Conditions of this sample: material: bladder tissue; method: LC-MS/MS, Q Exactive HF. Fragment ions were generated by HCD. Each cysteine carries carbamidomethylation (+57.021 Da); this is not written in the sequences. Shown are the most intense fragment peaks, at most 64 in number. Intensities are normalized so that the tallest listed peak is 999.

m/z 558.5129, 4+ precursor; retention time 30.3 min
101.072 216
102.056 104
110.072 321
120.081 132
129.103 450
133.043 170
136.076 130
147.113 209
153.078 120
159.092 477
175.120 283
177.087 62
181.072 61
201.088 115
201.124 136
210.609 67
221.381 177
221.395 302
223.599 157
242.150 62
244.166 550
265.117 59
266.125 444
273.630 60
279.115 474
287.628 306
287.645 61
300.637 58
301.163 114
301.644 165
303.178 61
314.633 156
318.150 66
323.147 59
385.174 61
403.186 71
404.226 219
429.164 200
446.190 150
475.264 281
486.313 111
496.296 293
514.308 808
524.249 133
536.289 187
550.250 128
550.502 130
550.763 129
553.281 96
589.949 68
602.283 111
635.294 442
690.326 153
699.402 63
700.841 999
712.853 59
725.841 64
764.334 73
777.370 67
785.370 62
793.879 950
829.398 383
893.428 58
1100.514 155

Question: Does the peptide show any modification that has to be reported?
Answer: Yes, record carbamylation on the N-terminus.

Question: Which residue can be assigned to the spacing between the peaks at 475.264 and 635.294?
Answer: The observed gap, 160.030, agrees with the residue mass of cysteine (C) with carbamidomethylation, 160.031.

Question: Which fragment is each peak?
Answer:
101.07  Q immonium
102.06  E immonium
110.07  H immonium
133.04  C(cam) immonium
153.08  a1
159.09  W immonium
175.12  y1
181.07  b1
201.09  int. AE
223.60  b3++
266.13  int. QH
279.12  b4-NH3++
287.63  b4++
301.16  int. GSR
303.18  y2
314.63  b5-NH3++
318.15  y5++
323.15  b5++
404.23  y3
429.16  b3-NH3
446.19  b3
475.26  y4
550.76  y10++
635.29  y5
690.33  b12-NH3++
700.84  y13++
725.84  b13-NH3++
764.33  y6
785.37  y14-NH3++
793.88  y14++
829.40  y15++
893.43  y16++
1100.51  y10

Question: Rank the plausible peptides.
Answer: [Carbamyl]-HQHQAWGSRPPAAECATQR, probability 99%